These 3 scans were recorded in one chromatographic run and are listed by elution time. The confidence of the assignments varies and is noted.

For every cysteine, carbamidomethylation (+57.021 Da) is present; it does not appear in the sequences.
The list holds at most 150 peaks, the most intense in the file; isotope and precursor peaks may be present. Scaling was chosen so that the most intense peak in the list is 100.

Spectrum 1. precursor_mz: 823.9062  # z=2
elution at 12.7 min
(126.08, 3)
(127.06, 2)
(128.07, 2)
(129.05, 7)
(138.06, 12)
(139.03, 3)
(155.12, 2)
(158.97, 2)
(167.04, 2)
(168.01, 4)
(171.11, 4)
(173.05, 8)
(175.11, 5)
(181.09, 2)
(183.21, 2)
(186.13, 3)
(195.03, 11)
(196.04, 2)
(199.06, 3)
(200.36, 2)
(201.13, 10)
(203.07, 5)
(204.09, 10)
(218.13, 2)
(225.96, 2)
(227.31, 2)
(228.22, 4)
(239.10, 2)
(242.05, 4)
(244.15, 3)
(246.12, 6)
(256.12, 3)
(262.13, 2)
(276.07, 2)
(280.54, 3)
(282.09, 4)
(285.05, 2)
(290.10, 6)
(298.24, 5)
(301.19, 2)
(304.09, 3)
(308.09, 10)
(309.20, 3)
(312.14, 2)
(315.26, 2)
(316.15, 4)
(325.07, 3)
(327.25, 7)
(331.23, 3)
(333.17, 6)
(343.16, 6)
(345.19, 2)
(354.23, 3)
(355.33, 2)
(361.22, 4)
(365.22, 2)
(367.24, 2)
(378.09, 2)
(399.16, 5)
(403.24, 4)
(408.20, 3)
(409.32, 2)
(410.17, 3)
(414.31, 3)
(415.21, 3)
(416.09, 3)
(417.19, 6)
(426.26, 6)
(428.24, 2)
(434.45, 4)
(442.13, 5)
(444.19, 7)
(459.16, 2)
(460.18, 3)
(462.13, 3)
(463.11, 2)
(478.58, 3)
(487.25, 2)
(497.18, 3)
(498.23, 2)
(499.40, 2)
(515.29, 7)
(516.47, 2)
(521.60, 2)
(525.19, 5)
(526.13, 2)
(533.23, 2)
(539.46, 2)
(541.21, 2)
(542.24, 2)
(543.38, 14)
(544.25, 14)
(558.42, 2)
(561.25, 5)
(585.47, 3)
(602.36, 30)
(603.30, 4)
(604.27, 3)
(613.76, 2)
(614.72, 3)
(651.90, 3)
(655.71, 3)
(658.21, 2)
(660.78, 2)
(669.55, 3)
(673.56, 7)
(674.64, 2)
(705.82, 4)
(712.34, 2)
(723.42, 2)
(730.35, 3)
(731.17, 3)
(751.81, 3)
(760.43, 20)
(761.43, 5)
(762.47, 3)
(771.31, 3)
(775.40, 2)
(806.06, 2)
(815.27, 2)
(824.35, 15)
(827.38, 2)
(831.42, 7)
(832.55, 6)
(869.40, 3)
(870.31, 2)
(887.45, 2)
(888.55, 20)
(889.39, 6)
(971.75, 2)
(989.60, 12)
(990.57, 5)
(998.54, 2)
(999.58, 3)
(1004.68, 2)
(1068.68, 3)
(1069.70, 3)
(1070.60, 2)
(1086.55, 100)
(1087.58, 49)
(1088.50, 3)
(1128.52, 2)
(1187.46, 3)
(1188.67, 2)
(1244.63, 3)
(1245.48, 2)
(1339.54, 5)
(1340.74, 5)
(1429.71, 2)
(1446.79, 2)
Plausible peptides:
1) VTN(deam)SGTPTGASAPATSAR (prob. 99%)
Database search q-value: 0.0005
Ions assigned:
173.05: a2
175.11: y1
183.21: b2-H2O
201.13: b2
228.22: y2-H2O
246.12: y2
298.24: b3-H2O
333.17: y3
403.24: b4
442.13: b5-H2O
460.18: b5
543.38: b6-H2O
544.25: b6-NH3
561.25: b6
602.36: y6
603.30: y6 13C
760.43: y8
761.43: y8 13C
831.42: y9
869.40: b10-H2O
870.31: b10-H2O 13C
887.45: b10
888.55: y10
889.39: y10 13C
989.60: y11
990.57: y11 13C
1086.55: y12
1087.58: y12 13C
1244.63: y14
1245.48: y14 13C

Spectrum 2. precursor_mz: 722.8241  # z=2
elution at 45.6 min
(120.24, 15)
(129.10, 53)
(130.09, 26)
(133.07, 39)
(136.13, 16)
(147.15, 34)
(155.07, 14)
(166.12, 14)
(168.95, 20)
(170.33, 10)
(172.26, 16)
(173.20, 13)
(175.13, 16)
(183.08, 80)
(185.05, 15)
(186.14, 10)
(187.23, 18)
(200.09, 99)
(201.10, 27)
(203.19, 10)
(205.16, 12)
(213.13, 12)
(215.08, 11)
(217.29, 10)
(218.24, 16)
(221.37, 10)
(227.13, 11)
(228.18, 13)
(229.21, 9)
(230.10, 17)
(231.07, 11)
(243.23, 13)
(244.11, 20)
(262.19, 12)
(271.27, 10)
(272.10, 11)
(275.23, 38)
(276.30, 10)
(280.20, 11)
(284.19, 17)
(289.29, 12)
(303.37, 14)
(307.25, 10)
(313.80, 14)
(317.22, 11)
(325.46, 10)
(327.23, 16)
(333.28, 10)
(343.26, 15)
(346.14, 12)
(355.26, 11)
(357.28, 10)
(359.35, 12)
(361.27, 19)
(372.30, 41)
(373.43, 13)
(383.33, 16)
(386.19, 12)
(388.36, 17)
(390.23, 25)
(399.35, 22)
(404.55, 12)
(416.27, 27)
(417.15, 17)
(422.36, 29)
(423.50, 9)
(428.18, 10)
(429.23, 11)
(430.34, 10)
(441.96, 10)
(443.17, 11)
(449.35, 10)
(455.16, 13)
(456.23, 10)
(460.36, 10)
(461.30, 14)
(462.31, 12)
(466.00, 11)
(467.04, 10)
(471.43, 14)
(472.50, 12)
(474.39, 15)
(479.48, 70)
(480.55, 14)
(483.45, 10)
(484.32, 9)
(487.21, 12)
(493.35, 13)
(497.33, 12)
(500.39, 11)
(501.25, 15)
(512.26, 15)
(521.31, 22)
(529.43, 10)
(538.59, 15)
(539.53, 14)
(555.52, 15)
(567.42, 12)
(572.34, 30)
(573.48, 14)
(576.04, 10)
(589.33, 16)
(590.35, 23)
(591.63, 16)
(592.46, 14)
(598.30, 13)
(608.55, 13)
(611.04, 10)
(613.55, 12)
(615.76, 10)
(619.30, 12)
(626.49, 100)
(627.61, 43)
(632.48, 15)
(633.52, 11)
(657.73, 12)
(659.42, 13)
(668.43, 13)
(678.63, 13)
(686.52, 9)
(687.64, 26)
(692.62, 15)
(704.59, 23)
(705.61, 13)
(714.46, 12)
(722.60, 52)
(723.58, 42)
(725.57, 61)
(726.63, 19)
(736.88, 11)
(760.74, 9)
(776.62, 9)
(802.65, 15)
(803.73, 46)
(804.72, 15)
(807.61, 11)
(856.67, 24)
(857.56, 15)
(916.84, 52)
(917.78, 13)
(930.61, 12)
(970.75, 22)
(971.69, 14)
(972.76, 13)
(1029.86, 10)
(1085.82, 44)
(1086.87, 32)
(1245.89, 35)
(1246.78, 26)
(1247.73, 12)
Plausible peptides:
1) AQCNN(deam)MVFGFGAK (prob. 60%)
2) AQCN(deam)NMVFGFGAK (prob. 40%)
Ions assigned under the best match:
120.24: Imm-F
129.10: y1-H2O
147.15: y1
172.26: a2
183.08: b2-NH3
200.09: b2
218.24: y2
275.23: y3
343.26: b3-NH3
422.36: y4
423.50: y4 13C
474.39: b4
479.48: y5
480.55: y5 13C
572.34: b5-NH3
573.48: b5-NH3 13C
589.33: b5
626.49: y6
627.61: y6 13C
725.57: y7
726.63: y7 13C
856.67: y8
857.56: y8 13C
1085.82: y10
1086.87: y10 13C
1245.89: y11
1246.78: y11 13C

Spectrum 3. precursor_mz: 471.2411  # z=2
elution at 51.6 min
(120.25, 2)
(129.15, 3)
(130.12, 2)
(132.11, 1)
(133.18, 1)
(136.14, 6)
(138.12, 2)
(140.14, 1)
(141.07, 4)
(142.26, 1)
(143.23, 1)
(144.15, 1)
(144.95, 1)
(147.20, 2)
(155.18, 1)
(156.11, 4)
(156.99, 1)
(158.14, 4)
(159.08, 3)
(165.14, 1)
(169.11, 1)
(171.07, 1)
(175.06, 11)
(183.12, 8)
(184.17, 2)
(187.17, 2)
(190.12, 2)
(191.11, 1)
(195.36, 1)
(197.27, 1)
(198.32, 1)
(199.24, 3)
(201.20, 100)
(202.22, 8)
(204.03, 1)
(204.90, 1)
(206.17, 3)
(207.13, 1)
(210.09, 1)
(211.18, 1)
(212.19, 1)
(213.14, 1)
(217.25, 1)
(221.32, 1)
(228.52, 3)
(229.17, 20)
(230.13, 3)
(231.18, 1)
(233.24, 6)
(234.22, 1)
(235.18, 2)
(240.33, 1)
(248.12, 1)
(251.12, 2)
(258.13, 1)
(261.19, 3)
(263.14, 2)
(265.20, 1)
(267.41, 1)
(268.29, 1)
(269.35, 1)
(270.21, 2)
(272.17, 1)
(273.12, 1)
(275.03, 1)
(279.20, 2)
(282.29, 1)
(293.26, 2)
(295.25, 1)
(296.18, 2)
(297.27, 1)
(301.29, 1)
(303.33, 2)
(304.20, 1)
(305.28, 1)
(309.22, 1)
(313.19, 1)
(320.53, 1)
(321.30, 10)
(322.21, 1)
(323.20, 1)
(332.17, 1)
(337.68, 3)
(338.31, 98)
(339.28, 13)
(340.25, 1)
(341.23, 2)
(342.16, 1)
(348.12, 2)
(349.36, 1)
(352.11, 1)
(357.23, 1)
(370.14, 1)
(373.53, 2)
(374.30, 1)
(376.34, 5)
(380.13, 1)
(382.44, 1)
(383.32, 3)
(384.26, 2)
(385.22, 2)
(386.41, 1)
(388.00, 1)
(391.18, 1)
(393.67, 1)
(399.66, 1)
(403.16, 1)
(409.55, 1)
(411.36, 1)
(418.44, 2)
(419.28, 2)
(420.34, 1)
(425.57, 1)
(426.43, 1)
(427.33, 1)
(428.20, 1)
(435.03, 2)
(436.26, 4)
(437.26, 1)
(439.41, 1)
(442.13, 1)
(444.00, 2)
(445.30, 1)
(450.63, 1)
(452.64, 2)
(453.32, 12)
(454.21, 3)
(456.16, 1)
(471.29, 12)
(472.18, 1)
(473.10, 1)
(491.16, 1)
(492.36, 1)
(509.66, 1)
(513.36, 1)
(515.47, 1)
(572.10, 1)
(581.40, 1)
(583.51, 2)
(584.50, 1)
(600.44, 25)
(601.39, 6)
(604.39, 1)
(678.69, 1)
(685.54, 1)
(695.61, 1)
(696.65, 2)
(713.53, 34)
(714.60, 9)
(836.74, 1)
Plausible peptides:
1) DLLFN(deam)YR (prob. 98%)
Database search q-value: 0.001
Ions assigned:
120.25: Imm-F
136.14: Imm-Y
158.14: y1-NH3
175.06: y1
201.20: a2
229.17: b2
321.30: y2-NH3
338.31: y2
436.26: y3-NH3
437.26: y3-NH3 13C
453.32: y3
454.21: y3 13C
600.44: y4
601.39: y4 13C
713.53: y5
714.60: y5 13C

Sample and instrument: Species: Sus scrofa domesticus. Experimental condition: strain: Yorkshire; material: seminal plasma extracellular vesicles; extract: ultracentrifugation-isolated vesicles, urea lysis, FASP trypsin digest. Proteins were cut into peptides with trypsin. MS instrument: Orbitrap Fusion | fragmentation: HCD. Expect fragment mass errors of up to 0.5 m/z.